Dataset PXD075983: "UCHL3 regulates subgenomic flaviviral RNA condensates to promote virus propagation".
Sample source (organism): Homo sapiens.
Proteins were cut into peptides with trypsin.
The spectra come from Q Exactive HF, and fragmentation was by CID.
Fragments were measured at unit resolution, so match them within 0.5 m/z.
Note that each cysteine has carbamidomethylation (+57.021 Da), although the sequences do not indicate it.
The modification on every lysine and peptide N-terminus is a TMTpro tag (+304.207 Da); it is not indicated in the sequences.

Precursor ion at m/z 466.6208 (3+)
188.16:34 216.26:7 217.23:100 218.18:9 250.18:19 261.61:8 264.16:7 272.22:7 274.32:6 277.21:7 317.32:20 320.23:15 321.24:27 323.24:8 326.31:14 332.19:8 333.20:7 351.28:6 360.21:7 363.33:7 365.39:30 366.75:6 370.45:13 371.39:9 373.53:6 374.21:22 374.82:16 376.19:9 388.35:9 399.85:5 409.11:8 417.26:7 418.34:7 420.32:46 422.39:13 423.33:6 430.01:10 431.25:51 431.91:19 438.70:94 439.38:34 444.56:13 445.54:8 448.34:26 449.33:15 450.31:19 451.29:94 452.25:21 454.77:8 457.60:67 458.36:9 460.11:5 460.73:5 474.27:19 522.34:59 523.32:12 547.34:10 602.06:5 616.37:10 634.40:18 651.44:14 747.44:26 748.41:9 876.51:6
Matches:
1. LESLEAK - near certain, 99%
Calculated mass: 1396.8423 Da | Bond coverage: 5 of 6 | Protein's organism: Homo sapiens
Fragment assignments: 438.70 (b5^2), 451.29 (y1), 522.34 (y2), 365.39 (b4-H2O^2), 747.44 (b4), 452.25 (y1 iso1), 474.27 (b6^2), 634.40 (b3), 651.44 (y3), 326.31 (y3^2), 523.32 (y2 iso1), 547.34 (b2), 616.37 (b3-H2O), 748.41 (b4 iso1), 417.26 (y5-H2O^2), 876.51 (b5)